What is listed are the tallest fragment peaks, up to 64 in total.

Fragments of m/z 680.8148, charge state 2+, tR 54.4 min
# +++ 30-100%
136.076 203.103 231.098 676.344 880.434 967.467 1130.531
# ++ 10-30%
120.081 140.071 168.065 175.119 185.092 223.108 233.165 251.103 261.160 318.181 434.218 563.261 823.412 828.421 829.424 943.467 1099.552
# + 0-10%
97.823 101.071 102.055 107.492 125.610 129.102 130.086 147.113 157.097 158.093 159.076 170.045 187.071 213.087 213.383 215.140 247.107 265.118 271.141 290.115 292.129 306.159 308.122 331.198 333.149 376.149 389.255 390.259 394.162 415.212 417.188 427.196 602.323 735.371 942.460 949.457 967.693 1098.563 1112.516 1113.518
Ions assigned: 101.071 (Q immonium) | 102.055 (E immonium) | 120.081 (F immonium) | 136.076 (Y immonium) | 158.093 (y1-NH3+) | 175.119 (y1+) | 203.103 (a2+) | 213.087 (b2-H2O+) | 223.108 (int YS-CO) | 231.098 (b2+) | 233.165 (int FL-CO) | 251.103 (int YS) | 261.160 (int FL) | 290.115 (int YSG-H2O) | 292.129 (int SGF) | 306.159 (y2+) | 308.122 (int YSG) | 318.181 (int GFL) | 376.149 (b3-H2O+) | 394.162 (b3+) | 417.188 (y3-NH3+) | 434.218 (y3+) | 563.261 (y4+) | 676.344 (y5+) | 823.412 (y6+) | 880.434 (y7+) | 949.457 (y8-H2O+) | 967.467 (y8+) | 1112.516 (y9-H2O+) | 1113.518 (y9-H2O+ isotope) | 1130.531 (y9+)
Suggested sequence: TEYSGFLEQMR (firm)
Elemental formula: C59H89N15O20S; Monoisotopic mass: 1359.6129 Da; Precursor error: +1.6 ppm; Explained intensity: 79%; Bond coverage: 9 of 10; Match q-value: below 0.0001; Stretches of unproven order: T1-E2

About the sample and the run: Source organism: Maribacter sp. MAR_2009_72. Sample conditions: strain: MAR_2009_72 (DSM 29384); material: cells; medium: HaHa_100V with 0.3 g/L casamino acids; treatment: galactose; dose: 2 g/L; time: harvest at OD600 0.25. The proteins were cleaved with trypsin. For these measurements the instrument was Q Exactive HF and fragmentation was done by HCD.